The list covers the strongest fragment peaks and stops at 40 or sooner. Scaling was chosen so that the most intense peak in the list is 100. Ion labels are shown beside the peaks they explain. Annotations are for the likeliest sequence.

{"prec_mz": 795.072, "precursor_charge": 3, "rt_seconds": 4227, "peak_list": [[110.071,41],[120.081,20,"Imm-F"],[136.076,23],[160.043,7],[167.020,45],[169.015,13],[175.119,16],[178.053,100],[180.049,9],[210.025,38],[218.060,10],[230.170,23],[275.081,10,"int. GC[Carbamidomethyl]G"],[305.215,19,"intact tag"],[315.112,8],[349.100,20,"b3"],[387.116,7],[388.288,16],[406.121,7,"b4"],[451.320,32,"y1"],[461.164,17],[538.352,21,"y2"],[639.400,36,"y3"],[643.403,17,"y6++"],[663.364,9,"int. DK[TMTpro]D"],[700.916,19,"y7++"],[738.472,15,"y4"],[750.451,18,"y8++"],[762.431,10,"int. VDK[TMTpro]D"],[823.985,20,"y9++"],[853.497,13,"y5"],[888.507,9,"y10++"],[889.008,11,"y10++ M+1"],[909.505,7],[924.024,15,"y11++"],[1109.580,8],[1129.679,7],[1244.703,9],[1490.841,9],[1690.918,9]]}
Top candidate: MGC[Carbamidomethyl]GMAEFVDK[TMTpro]DVTSK[TMTpro]
Confidence: 0.99
Theoretical neutral mass: 2382.1879 Da
Share of listed intensity explained: 43%
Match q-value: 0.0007
Precursor neutral mass: 2382.194 Da
Order taken from the database: M1-C3

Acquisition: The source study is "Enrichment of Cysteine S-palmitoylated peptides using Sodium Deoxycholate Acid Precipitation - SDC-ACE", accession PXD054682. Species listed for the study: Acyrthosiphon pisum and Mus musculus. The sample: material: tissue membrane protein fraction (pooled TMT mix of six tissues); tmt channels: kidney, heart, brain, liver, brown adipose tissue, white adipose tissue (2 replicates each), tissue mixture; extract: SDC-ACE enriched de-palmitoylated peptides; method: TMTpro labelling, high pH RP fractionation, Orbitrap Exploris 480, HCD; fraction: high pH fraction 04. The peptides result from digestion with trypsin. For these spectra the fragmentation method was HCD.